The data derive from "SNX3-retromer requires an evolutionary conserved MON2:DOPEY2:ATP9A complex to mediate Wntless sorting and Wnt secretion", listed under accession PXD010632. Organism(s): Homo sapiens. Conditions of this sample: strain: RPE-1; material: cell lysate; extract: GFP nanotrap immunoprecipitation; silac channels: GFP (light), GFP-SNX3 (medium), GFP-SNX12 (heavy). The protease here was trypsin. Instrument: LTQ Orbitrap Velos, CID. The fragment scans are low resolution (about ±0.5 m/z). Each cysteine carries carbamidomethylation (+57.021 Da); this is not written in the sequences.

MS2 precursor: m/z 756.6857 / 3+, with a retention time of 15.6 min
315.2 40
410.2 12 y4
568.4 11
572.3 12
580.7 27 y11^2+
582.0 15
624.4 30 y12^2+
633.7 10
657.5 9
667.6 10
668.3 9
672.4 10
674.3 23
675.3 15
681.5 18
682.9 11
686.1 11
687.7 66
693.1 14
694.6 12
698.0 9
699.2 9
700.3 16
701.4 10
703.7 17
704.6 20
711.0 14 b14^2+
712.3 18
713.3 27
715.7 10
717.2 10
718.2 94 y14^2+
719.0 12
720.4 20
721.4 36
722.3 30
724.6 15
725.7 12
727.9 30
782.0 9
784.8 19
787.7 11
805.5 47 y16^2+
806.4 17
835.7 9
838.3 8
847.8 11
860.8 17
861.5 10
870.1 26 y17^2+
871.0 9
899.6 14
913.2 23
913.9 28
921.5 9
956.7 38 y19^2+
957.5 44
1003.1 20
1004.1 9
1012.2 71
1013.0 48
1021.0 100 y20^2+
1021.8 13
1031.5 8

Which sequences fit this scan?
VQQSSESSTSSPSQHEATPGAR[+10.0083] (very strong)

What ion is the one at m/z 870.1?
Peak at m/z 870.1, assigned y17^2+: the last 17 residues (ESSTSSPSQHEATPGAR), charge 2+.